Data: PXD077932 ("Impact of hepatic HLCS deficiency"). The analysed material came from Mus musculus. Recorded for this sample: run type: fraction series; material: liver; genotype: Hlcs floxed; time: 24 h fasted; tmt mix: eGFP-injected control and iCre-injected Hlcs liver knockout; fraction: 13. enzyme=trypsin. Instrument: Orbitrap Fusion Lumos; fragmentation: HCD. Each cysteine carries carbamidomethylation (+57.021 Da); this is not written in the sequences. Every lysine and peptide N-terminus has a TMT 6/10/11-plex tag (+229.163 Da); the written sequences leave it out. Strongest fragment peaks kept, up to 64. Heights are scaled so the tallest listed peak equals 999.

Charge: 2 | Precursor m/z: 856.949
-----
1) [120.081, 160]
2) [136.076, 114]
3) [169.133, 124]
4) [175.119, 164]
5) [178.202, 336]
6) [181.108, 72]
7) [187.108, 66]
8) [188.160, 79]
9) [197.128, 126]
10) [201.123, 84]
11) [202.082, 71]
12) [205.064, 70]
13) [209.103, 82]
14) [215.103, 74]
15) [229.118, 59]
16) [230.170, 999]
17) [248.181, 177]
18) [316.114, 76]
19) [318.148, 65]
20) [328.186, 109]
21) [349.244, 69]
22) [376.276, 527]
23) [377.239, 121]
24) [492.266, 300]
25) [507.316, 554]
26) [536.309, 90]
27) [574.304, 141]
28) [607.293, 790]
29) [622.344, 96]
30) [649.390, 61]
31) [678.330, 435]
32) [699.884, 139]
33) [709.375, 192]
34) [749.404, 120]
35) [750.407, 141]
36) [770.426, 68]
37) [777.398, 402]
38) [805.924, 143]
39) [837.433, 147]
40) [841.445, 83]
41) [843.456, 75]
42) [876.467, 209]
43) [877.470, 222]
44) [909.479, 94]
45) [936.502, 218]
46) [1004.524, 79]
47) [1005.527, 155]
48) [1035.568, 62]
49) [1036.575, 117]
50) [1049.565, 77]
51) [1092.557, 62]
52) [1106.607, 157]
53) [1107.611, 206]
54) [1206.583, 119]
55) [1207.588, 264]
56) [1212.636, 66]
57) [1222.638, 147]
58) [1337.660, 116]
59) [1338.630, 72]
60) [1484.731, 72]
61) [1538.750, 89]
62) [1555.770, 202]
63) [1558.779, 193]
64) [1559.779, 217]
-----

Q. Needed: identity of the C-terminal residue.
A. Residue: lysine (K).

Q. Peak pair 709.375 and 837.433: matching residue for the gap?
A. The interval measures 128.058 and matches glutamine (Q), residue mass 128.059.

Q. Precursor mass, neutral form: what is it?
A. A neutral mass of 1711.883 Da follows from (m/z − 1.00728) × 2.

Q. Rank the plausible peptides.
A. FDDAVVQSDMK (0.99)

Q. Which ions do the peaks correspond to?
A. immonium F at 120.08, tag ion at 230.17, a1 at 349.24, y1 at 376.28, b1 at 377.24, b2 at 492.27, y2 at 507.32, b3 at 607.29, y3 at 622.34, b4 at 678.33, y4 at 709.38, a5 at 749.40, b5 at 777.40, y5 at 837.43, b6 at 876.47, b6 isotope at 877.47, y6 at 936.50, b7 at 1004.52, y7 at 1035.57, y8 at 1106.61, y8 isotope at 1107.61, b9 at 1206.58